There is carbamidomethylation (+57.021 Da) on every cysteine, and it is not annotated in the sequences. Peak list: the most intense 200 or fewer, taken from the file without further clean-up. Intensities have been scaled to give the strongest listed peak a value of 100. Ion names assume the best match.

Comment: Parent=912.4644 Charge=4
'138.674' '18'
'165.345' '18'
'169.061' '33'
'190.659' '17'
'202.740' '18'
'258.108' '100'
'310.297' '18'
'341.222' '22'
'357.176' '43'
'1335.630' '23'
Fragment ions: 1335.63 y12, 258.11 b3 +[Acetyl]-SGA, 357.18 b4 +V, 169.06 b2-H2O
Candidate peptides:
- [Acetyl]-SGAVADLGLVGLAVM[Oxidation]GQNIILNM[Oxidation]ADHGYTIAAFNR	about even, 60%
- something else	about even, 40%

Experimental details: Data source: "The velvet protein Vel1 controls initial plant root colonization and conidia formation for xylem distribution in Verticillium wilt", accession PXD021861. Source species: Verticillium dahliae JR2. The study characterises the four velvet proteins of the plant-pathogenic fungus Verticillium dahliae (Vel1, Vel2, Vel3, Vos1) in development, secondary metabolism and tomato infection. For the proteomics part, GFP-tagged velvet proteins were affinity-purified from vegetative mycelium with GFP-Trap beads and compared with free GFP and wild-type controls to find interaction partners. The protease here was trypsin. Mass spectrometer used: Q Exactive HF. The software merged each recognised isotope cluster into one peak at charge 1.